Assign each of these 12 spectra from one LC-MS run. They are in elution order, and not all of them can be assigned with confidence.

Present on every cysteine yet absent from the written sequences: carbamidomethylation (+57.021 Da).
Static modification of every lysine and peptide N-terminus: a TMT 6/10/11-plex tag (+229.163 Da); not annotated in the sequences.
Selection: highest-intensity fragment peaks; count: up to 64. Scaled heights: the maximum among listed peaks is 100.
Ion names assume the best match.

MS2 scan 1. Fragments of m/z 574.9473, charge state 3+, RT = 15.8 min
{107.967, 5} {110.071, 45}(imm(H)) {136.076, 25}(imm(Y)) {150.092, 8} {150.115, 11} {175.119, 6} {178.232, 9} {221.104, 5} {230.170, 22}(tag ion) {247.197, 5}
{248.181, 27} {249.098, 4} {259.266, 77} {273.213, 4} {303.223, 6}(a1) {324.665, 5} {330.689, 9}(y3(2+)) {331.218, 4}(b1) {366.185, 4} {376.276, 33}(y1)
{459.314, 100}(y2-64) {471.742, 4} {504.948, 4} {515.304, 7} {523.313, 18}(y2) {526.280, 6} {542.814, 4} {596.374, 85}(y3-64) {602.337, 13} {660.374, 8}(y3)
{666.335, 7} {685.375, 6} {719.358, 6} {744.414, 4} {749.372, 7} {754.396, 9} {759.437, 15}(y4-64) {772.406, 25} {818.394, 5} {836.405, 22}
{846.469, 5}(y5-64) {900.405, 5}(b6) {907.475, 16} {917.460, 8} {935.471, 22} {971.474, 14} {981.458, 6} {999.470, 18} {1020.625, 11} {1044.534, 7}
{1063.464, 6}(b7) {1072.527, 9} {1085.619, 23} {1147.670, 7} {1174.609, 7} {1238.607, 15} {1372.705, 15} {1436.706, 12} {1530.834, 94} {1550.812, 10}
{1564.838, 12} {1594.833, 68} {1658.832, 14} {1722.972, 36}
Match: TM(+31.99)TSMSYHM(+15.99)K - 25% or TMTSM(+31.99)SYHM(+15.99)K - 15%
The doubt is over which residue is modified.

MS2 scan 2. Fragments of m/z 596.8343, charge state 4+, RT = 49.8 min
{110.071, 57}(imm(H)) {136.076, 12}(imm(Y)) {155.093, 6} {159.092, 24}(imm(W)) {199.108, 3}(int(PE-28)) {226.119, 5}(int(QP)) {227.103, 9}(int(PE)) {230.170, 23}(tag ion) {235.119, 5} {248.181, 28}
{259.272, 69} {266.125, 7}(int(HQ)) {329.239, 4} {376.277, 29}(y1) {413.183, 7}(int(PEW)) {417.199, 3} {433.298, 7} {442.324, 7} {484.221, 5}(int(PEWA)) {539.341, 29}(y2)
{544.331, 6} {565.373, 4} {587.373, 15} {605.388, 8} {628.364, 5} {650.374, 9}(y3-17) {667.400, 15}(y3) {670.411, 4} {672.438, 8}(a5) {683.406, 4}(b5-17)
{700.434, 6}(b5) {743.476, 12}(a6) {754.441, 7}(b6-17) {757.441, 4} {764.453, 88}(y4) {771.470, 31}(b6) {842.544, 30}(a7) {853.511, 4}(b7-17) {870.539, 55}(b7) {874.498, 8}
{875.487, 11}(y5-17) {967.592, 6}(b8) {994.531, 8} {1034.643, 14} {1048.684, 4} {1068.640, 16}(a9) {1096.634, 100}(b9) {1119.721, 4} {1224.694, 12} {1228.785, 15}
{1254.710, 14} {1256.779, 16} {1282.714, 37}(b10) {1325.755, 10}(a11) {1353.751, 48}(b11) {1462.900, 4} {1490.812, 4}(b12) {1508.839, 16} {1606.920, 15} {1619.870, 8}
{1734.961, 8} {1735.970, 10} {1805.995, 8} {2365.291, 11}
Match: RTGGVAVPEWAHQPQYK picked at isotope +2 - 99%
Species: Bacillus subtilis
Order not fixed by the main ion series: R1-V5

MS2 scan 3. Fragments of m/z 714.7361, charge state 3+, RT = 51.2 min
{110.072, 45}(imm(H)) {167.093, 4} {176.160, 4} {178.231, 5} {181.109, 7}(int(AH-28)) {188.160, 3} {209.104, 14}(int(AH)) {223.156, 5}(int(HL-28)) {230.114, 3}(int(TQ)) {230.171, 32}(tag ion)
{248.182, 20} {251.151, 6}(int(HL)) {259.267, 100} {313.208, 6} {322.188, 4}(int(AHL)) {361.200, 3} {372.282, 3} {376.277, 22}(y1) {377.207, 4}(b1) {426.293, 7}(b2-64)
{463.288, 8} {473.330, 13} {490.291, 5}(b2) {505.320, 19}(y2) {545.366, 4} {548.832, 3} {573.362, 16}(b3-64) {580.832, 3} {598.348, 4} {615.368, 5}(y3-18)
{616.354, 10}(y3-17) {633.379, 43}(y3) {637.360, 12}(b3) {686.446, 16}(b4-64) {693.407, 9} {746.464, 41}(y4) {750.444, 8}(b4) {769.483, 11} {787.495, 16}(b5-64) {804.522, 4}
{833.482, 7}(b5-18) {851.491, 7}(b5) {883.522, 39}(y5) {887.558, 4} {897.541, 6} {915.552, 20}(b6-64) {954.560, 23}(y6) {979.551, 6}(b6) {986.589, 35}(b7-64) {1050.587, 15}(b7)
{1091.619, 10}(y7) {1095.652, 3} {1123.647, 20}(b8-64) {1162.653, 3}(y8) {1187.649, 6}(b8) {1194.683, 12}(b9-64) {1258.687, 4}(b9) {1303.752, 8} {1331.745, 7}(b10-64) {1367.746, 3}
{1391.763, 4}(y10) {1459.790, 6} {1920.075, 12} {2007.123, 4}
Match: M(+15.99)LFITQAHAHLQEK picked at isotope +1 - 99%
Species: Bacillus subtilis
Order not fixed by the main ion series: none

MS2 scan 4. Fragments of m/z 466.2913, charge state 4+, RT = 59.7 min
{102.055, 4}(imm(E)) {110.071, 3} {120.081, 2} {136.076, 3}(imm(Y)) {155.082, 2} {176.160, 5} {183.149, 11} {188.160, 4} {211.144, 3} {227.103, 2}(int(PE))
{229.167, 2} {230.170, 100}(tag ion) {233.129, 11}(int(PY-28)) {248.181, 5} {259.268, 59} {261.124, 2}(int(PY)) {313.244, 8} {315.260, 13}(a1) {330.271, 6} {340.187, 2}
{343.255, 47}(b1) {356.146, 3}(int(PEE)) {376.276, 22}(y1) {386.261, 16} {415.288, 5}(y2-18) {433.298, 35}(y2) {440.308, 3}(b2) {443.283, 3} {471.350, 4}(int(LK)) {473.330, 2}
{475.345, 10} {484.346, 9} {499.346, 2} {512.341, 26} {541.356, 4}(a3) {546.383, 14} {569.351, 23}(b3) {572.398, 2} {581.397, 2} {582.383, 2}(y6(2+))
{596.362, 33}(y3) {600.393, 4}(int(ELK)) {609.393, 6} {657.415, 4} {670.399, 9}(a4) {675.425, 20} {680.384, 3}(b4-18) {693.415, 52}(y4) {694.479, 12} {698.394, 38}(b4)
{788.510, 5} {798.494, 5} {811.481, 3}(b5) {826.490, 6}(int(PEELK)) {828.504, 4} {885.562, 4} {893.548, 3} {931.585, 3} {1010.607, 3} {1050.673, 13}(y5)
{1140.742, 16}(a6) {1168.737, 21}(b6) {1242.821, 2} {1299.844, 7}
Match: LPEELKPYGK picked at isotope +1 - 99%
Species: Bacillus subtilis
Order not fixed by the main ion series: none

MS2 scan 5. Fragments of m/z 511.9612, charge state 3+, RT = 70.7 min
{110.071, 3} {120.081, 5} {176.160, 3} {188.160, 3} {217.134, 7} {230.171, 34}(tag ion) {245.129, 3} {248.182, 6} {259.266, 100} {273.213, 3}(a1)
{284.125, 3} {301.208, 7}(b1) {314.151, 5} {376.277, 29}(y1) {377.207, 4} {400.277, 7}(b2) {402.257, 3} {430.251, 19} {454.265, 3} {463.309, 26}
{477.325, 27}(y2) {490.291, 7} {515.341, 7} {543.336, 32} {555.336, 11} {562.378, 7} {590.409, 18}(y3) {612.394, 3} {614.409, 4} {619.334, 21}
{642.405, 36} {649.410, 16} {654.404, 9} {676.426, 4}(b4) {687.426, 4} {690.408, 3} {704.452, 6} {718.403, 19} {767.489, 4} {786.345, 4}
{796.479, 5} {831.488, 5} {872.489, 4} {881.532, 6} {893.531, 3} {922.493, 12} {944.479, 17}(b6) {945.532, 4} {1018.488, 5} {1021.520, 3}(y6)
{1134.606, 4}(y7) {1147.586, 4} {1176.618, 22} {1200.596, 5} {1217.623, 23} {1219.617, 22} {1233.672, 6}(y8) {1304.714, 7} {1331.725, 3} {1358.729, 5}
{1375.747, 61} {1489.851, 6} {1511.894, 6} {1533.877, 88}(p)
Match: AVIYMDITK and a sodium ion in place of a proton (+21.982 Da), position not fixed by the fragments - 40%

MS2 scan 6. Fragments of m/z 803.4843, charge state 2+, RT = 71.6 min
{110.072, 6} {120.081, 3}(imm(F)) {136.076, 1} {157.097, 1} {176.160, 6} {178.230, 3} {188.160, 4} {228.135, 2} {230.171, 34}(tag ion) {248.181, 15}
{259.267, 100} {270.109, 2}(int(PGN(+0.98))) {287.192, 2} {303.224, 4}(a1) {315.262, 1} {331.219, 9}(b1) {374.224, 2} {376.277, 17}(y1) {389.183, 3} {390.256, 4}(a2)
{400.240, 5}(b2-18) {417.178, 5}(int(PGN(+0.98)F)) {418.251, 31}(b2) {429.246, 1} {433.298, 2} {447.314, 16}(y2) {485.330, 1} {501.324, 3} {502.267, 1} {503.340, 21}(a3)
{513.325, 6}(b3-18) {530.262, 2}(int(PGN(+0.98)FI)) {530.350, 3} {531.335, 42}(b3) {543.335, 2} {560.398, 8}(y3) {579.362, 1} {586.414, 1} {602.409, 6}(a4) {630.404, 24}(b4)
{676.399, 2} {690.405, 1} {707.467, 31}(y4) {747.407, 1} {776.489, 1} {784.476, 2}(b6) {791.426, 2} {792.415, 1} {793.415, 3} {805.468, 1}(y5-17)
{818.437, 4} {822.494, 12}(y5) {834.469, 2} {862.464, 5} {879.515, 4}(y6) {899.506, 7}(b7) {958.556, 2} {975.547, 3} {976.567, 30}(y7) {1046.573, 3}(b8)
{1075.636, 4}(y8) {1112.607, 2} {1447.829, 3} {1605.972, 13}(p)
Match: TSIVPGN(+0.98)FIAK - 99%
Mass error: -0.2 ppm
Species: Bacillus subtilis
Order not fixed by the main ion series: none

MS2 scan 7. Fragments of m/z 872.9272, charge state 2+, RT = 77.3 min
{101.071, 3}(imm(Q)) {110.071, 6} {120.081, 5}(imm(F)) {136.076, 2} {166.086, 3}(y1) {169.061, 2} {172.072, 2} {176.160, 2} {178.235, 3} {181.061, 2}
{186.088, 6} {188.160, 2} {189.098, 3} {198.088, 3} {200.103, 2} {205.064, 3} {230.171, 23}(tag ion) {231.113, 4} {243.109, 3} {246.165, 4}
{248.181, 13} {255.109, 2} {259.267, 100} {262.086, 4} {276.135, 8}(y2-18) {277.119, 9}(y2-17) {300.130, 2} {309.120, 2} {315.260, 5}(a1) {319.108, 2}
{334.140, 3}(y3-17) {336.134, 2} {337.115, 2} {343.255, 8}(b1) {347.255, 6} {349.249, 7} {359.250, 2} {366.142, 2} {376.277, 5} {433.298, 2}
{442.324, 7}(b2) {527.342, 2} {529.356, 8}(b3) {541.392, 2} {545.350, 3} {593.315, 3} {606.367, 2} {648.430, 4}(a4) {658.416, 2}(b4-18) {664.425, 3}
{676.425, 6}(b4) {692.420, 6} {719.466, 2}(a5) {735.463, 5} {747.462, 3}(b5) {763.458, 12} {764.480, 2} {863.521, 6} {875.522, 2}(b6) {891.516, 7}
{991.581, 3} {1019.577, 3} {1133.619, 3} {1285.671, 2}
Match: LVSFAQQ(+0.98)Q(+0.98)M(+15.99)GGGQF - 85%
Mass error: +3.3 ppm
Species: Bacillus subtilis
Order not fixed by the main ion series: Q7-Q13

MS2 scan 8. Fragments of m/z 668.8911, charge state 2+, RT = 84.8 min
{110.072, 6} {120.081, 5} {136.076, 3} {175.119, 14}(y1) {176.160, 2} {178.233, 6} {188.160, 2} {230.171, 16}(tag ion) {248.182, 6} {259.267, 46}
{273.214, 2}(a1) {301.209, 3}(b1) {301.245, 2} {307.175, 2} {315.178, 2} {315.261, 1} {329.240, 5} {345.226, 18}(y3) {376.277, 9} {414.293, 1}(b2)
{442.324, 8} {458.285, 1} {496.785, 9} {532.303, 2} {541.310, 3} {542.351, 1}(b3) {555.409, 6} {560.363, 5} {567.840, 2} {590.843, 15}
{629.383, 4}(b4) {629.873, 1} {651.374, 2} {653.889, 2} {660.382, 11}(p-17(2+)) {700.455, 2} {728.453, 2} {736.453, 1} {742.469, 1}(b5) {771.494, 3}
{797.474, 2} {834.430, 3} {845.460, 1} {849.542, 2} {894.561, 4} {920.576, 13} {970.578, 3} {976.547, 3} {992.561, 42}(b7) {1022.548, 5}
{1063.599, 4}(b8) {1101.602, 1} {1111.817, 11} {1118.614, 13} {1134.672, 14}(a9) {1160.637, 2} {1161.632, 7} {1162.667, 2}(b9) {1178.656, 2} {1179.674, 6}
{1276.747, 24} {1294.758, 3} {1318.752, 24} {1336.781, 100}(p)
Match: ALQSILDAVR with a sodium ion in place of a proton (+21.982 Da) (unlocalised) - 90%
Species: Bacillus subtilis

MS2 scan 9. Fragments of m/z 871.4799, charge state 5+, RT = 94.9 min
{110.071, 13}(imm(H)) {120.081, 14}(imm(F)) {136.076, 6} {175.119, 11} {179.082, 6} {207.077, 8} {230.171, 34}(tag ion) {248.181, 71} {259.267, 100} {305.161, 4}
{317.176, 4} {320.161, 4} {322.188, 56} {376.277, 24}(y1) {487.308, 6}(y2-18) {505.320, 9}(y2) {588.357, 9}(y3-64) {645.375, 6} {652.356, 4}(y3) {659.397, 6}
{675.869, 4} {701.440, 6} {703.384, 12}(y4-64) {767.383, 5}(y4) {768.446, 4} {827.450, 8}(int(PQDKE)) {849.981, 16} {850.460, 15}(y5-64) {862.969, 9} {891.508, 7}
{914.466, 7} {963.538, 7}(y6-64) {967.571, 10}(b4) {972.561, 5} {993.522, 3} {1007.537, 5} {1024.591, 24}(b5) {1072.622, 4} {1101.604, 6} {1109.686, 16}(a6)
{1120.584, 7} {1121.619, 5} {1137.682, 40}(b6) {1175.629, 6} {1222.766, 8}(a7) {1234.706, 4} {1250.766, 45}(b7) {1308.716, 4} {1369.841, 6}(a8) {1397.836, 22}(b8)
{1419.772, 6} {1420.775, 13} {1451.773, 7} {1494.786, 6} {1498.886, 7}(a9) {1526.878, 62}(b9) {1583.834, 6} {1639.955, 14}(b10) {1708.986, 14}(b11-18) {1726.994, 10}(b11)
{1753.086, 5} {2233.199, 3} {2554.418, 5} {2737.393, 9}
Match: KNEHGLLFEISPQDKEPWTSTSLLFDM(+15.99)EK picked at isotope +1 - 75% or KNEHGLLFEISPQ(+0.98)DKEPWTSTSLLFDM(+15.99)EK - 10%
The extra dalton could be deamidation or an isotope peak.
Species: Bacillus subtilis

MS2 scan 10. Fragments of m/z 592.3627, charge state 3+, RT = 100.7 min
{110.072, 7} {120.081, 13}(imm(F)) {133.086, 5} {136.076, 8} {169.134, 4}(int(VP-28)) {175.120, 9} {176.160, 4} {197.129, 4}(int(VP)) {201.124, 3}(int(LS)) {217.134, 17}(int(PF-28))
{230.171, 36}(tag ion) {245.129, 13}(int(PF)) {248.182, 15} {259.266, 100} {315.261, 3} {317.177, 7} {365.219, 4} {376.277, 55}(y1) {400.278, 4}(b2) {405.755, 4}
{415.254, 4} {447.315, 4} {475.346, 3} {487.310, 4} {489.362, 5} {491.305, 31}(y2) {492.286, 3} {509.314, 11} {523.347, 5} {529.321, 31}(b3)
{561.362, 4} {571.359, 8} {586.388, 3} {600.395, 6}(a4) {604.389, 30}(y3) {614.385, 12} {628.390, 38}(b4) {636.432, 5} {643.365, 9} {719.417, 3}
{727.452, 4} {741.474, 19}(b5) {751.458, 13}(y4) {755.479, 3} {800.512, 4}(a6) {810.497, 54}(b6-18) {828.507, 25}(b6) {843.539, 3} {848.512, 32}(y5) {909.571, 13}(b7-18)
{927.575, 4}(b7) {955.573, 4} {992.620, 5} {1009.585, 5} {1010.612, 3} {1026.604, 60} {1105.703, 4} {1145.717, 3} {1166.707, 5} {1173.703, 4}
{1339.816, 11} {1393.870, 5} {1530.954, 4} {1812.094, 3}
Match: GLEVLSVPFLN(+0.98)K - 99%
Mass error: +0.9 ppm
Species: Bacillus subtilis
Order not fixed by the main ion series: G1-L2

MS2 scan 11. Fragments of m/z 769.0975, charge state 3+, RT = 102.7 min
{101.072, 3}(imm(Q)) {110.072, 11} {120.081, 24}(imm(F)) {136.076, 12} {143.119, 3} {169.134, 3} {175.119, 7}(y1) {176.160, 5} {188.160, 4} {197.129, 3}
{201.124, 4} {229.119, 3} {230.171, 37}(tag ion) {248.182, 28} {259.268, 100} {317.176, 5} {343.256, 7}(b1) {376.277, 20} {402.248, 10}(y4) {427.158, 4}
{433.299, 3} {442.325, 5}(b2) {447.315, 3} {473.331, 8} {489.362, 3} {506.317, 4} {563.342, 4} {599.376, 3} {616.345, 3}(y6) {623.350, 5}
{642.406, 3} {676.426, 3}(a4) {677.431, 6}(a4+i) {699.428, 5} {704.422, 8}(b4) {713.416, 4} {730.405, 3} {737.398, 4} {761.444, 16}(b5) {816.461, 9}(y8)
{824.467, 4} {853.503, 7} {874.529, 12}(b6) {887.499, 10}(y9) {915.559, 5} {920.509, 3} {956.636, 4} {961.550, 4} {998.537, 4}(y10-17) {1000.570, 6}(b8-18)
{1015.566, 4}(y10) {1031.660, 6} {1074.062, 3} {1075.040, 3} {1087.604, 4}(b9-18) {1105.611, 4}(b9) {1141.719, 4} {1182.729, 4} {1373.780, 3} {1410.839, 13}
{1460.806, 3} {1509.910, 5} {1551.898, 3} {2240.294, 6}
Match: LVFN(+0.98)GISGSAIQASIVDIGGR picked at isotope +1 - 90%
Species: Bacillus subtilis
Order not fixed by the main ion series: F3-N4, S7-S9, A10-I11, S14-I15, V16-D17, I18-G20

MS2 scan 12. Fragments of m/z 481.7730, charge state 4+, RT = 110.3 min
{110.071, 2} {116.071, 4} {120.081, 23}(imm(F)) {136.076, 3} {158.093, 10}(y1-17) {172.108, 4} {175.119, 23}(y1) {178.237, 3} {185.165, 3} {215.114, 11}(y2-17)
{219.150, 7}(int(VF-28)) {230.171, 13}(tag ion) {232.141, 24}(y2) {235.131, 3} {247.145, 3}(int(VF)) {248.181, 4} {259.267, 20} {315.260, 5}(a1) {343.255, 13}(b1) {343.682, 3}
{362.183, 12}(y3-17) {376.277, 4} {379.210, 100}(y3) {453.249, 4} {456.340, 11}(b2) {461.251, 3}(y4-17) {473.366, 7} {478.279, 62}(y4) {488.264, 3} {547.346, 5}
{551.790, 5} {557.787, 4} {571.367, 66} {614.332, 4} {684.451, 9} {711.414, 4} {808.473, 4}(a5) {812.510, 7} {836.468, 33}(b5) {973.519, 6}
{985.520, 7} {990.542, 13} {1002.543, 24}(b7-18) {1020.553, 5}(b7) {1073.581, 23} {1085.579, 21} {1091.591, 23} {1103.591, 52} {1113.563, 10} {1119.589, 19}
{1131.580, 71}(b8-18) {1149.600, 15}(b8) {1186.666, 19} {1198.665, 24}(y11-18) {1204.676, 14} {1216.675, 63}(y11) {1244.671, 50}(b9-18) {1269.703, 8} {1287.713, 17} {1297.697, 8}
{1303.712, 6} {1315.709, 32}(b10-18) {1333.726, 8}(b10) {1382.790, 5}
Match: LLDIQSPELAIVFGR with an aluminium ion in place of three protons (+23.958 Da); the site is not settled - 90%
Species: Bacillus subtilis

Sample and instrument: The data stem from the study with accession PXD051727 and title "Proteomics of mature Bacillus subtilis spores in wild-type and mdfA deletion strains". This one is from Bacillus subtilis PY79. The sample: strain: PY79; material: mature spores; extract: high pH reversed-phase peptide fraction; fraction: 6. The digest was prepared with trypsin. The peptides were measured on Orbitrap Fusion.